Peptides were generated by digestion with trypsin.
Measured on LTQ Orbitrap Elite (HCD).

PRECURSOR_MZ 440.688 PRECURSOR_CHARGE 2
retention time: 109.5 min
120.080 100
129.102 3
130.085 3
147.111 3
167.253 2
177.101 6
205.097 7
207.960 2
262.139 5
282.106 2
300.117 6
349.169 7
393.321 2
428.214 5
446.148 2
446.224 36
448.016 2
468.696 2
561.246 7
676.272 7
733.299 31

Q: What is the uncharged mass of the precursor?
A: 879.361 Da, where the mass equals 2 times (m/z − 1.00728).

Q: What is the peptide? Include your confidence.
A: FGDDPSDK
Posterior probability: 0.99

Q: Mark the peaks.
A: 120.08 imm(F), 446.22 y4, 733.30 y7, 676.27 y6, 205.10 b2, 561.25 y5, 349.17 y3, 300.12 DPS internal, 177.10 a2, 262.14 y2, 428.21 y4-H2O, 130.09 y1-NH3, 129.10 y1-H2O, 147.11 y1, 282.11 DPS-H2O internal

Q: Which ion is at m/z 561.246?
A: Peak m/z 561.246 -> y5: the last 5 residues (DPSDK), charge 1+.

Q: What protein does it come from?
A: Fibrinogen gamma chain (FGG, P02679), residues 321 to 328.